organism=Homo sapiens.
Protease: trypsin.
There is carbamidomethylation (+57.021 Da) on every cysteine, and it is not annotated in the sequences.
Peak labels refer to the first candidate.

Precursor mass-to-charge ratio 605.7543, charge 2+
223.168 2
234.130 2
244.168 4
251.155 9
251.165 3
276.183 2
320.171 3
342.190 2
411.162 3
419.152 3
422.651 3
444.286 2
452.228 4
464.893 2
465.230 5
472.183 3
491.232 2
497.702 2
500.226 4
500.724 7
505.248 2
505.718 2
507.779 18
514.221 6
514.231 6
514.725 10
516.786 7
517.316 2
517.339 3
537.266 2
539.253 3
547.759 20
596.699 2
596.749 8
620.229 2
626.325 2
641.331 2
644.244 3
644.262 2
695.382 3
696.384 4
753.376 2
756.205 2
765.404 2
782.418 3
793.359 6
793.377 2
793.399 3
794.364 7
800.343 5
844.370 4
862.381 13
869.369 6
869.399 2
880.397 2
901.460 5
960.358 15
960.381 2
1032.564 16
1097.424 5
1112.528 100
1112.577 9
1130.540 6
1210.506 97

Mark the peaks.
{"244.168": "y2", "411.162": "y3", "793.359": "y6", "960.358": "y7", "1097.424": "y8", "251.155": "b2", "644.244": "b5", "800.343": "b6", "695.382": "y6-H3PO4", "862.381": "y7-H3PO4", "500.226": "y8-H3PO4++", "320.171": "b3-H3PO4", "869.369": "b7-H3PO4", "596.749": "precursor-H2O++", "1210.506": "precursor"}

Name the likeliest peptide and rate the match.
LHS[Phospho]PERS[Phospho]PK 99%